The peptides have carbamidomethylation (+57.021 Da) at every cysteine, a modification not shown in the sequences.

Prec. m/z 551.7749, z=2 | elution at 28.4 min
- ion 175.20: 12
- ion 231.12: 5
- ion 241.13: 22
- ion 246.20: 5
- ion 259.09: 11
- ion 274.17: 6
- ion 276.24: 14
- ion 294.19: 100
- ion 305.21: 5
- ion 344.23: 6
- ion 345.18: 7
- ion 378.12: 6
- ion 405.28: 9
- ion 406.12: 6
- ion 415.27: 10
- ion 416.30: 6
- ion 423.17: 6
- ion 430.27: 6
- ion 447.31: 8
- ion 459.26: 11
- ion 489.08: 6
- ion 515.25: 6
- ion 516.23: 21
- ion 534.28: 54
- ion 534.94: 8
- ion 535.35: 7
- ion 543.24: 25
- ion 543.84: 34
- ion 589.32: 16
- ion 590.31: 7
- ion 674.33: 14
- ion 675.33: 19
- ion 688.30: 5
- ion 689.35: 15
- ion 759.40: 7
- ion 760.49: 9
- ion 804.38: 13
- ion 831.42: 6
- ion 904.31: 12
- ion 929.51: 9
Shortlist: {"GSQAAVDEAVR": "90%"}
PTMs: none; Formula: C44H75N15O18; Mass error: -5.6 ppm; Share of listed intensity explained: 14%; Cleavages seen: 6 of 10; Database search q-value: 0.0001; Precursor neutral mass: 1101.535 Da; Order taken from the database: G1-A4, D7-E8
Labelled peaks: y1 +R (175.20), y2 +V (274.17), y3 +A (345.18), y5 +DE (589.32), y6 +V (688.30), y7 +A (759.40), b4 (344.23), b5 +A (415.27), y5 13C (590.31)

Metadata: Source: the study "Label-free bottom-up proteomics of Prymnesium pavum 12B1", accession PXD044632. The biological material was derived from Prymnesium parvum. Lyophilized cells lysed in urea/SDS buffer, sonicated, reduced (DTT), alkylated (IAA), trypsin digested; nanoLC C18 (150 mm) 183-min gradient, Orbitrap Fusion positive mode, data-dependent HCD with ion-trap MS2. Recorded for this sample: strain: 12B1; material: lyophilized cell pellet; extract: tryptic peptides (urea/SDS lysate). The peptides come from proteins digested with trypsin. Tandem mass spectra were obtained on Orbitrap Fusion by means of CID fragmentation. Expect fragment mass errors of up to 0.5 m/z.